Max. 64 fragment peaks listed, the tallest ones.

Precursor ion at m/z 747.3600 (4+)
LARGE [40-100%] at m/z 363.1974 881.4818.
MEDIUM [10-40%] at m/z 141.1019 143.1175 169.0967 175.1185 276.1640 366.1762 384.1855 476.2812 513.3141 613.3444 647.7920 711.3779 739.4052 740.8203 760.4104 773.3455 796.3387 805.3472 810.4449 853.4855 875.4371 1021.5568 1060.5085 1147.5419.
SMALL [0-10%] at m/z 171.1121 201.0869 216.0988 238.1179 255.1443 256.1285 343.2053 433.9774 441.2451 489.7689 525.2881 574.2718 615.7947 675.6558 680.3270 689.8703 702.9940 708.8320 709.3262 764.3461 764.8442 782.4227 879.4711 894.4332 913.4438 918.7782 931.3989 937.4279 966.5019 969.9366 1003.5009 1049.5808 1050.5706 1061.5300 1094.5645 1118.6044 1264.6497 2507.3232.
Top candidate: AVSVRPEAAPASQLEGEM[Oxidation]SGQDFHLSTR - 0.99
Mods: oxidation on M18; Calculated monoisotopic mass: 2985.4250 Da; Backbone bonds with an ion: 22 of 27; Source protein: Probable tubulin polyglutamylase TTLL2 (TTLL2, Q9BWV7); Species: Homo sapiens
Assigned peaks: 175.1185 -> y1 | 276.1640 -> y2 | 363.1974 -> y3 | 476.2812 -> y4 | 613.3444 -> y5 | 760.4104 -> y6 | 875.4371 -> y7 | 1003.5009 -> y8 | 1060.5085 -> y9 | 1147.5419 -> y10 | 574.2718 -> y10^2+ | 647.7920 -> y11^2+ | 740.8203 -> y13^2+ | 805.3472 -> y14^2+ | 171.1121 -> b2 | 513.3141 -> b5 | 739.4052 -> b7 | 810.4449 -> b8 | 881.4818 -> b9 | 441.2451 -> b9^2+ | 489.7689 -> b10^2+ | 1049.5808 -> b11 | 525.2881 -> b11^2+ | 1264.6497 -> b13 | 782.4227 -> b16^2+ | 615.7947 -> y11-CH4SO^2+ | 773.3455 -> y14-CH4SO^2+ | 796.3387 -> y14-H2O^2+ | 1118.6044 -> b12-H2O | 143.1175 -> a2 | 853.4855 -> a9 | 141.1019 -> internal-AP-CO | 169.0967 -> internal-AP | 201.0869 -> internal-EA | 216.0988 -> internal-SQ | 238.1179 -> internal-PAS-H2O | 256.1285 -> internal-PAS | 343.2053 -> internal-SVR | 384.1855 -> internal-PASQ

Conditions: The sample is from Homo sapiens. Cleaved with trypsin. The peptide ions were fragmented by HCD.